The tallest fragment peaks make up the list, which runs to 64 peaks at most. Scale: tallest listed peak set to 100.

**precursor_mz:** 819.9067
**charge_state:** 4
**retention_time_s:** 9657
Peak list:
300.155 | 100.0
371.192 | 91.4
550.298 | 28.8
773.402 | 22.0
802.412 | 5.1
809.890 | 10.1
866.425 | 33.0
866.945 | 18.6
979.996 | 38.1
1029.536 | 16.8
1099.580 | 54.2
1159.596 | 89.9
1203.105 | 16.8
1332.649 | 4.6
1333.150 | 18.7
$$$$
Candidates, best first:
#1 DALAIEGSDSPYVNILVARPDNKDSDDMKK (confidence 0.90)
Mods: none; Elemental formula: C139H226N38O51S; Calculated monoisotopic mass: 3275.5980 Da; Matched intensity: 78%; Bond coverage: 9 of 29; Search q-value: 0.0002; Source protein: Methionine ABC transporter, periplasmic binding protein (metQ, Q88RL7); Precursor neutral mass: 3275.598 Da; Stretches of unproven order: D1-L3, I5-E6, G7-D9, P11-Y12, N14-I15, V17-K30
Fragment annotation: [(300.16, "b3"), (371.19, "b4"), (773.40, "y20(3+)"), (802.41, "y21(3+)"), (809.89, "y14(2+)"), (866.43, "y15(2+)"), (980.00, "y17(2+)"), (1029.54, "y18(2+)"), (1159.60, "y20(2+)"), (1203.11, "y21(2+)"), (1332.65, "y24(2+)")]

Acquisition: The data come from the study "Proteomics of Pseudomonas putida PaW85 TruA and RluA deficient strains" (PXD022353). The sample originates from Pseudomonas putida KT2440. Proteins were digested with trypsin. MS instrument: LTQ Orbitrap XL.